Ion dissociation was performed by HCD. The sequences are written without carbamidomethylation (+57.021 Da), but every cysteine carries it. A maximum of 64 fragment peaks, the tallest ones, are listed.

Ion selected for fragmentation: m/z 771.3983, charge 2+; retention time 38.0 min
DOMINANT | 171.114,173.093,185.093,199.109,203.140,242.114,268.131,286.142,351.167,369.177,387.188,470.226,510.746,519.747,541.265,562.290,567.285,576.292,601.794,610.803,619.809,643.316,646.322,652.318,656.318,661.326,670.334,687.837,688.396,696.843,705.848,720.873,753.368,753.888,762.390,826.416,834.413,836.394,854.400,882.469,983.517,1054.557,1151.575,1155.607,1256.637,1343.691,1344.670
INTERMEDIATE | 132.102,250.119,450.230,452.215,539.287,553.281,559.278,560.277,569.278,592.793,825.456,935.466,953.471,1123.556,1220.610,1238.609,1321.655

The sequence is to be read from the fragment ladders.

The precursor at m/z 771.3983 with charge 2+ has a neutral mass of 1540.782 Da.

y ions read from the C-terminal end; the starting point is water plus a proton (19.018):
y1 132.102: +113.084 = L/I
y2 203.140: +71.038 = A
y 688.396: +485.256 = a gap, not read here
y 825.456: +137.060 = H
y 882.469: +57.013 = G
y 983.517: +101.048 = T
y 1054.557: +71.040 = A
y 1155.607: +101.050 = T
y 1256.637: +101.030 = T
Whole peptide (MH+) minus the last y ion: 285.15 = a gap that fits E + R, or V + W (order open)

b series, N-terminal end first, starting from the mass of a proton (1.007):
b2 199.109: +198.102 = a gap that fits P + T (order open)
b3 286.142: +87.033 = S
b4 387.188: +101.046 = T
b6 559.278: +172.090 = a gap that fits A + T (order open)
b 854.400: +295.122 = a gap, not read here
b 1151.575: +297.175 = a gap, not read here
b 1238.609: +87.034 = S
MH+ - H2O - last b ion: 285.17 = a gap, not read here

Across the two ladders, b 1238.609 to the complement of y 203.140: 101.05 = T

Reading, N- to C-terminus: [198.102 Da]STTATGH[297.175 Da]STAL (unresolved stretches are given as masses). L stands for leucine or isoleucine, which have the same mass.

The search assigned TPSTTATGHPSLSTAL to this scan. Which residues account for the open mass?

- TP: calculated 198.100, observed 198.102
- PSL: calculated 297.169, observed 297.175
Calculated mass 1540.773 Da; observed 1540.782 Da.

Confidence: confident, 99%
Peak labels: 199.109 -> b2 | 661.326 -> b14-H2O^2+ | 688.396 -> y7 | 171.114 -> a2 | 854.400 -> b9 | 1155.607 -> y12 | 1054.557 -> y11 | 567.285 -> b12-H2O^2+ | 1343.691 -> y14 | 610.803 -> b13-H2O^2+ | 983.517 -> y10 | 369.177 -> b4-H2O | 203.140 -> y2 | 696.843 -> b15-H2O^2+ | 619.809 -> b13^2+ | 576.292 -> b12^2+ | 268.131 -> b3-H2O | 720.873 -> y15^2+ | 1256.637 -> y13 | 173.093 -> int(TA) | 882.469 -> y9 | 286.142 -> b3 | 762.390 -> p-H2O^2+ | 387.188 -> b4 | 510.746 -> b11-H2O^2+ | 670.334 -> b14^2+ | 1151.575 -> b12 | 836.394 -> b9-H2O | 519.747 -> b11^2+ | 541.265 -> b6-H2O | 705.848 -> b15^2+ | 470.226 -> b5-H2O | 185.093 -> int(PS) | 1238.609 -> b13 | 132.102 -> y1 | 559.278 -> b6 | 1321.655 -> b14-H2O | 825.456 -> y8 | 1220.610 -> b13-H2O